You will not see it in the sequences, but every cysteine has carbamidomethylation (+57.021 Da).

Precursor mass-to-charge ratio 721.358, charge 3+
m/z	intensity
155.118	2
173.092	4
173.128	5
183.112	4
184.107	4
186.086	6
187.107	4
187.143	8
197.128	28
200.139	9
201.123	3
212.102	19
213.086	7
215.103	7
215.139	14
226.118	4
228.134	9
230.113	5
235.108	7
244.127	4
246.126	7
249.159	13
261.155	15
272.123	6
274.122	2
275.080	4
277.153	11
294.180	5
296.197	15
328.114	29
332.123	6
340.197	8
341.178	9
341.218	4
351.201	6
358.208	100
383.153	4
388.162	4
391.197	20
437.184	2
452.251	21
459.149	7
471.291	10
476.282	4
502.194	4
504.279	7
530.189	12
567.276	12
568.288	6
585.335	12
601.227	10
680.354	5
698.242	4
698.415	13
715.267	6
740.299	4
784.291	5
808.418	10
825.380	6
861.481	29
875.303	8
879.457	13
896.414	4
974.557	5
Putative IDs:
1) LTVPDDMAANCIYLNIPNK (very likely)
Modifications: only the fixed ones
Calculated mass: 2161.0548 Da
Intensity explained: 74%
Bond coverage: 8 of 18
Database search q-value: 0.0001
Explained peaks: 261.155 -> y2 | 358.208 -> y3 | 471.291 -> y4 | 585.335 -> y5 | 698.415 -> y6 | 861.481 -> y7 | 974.557 -> y8 | 215.139 -> b2 | 244.127 -> y2-NH3 | 340.197 -> y3-H2O | 341.178 -> y3-NH3 | 197.128 -> b2-H2O | 296.197 -> b3-H2O | 825.380 -> b8-H2O | 896.414 -> b9-H2O | 187.143 -> a2 | 173.128 -> int. TV-CO | 183.112 -> int. TV-H2O | 184.107 -> int. PN-CO | 186.086 -> int. AN | 200.139 -> int. LN-CO | 201.123 -> int. TV | 212.102 -> int. PN | 213.086 -> int. PD | 228.134 -> int. LN | 246.126 -> int. CI-CO | 249.159 -> int. IY-CO | 274.122 -> int. CI | 275.080 -> int. NC | 277.153 -> int. IY | 328.114 -> int. PDD | 341.218 -> int. LNI | 388.162 -> int. NCI | 391.197 -> int. YLN | 437.184 -> int. CIY | 504.279 -> int. IYLN | 530.189 -> int. PDDMA | 601.227 -> int. PDDMAA

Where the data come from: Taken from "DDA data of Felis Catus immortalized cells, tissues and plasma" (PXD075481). Species sampled: Felis catus. Sample conditions: material: brain tissue; health: healthy. The sample was digested using trypsin. Instrument: Q Exactive HF; fragmentation: HCD.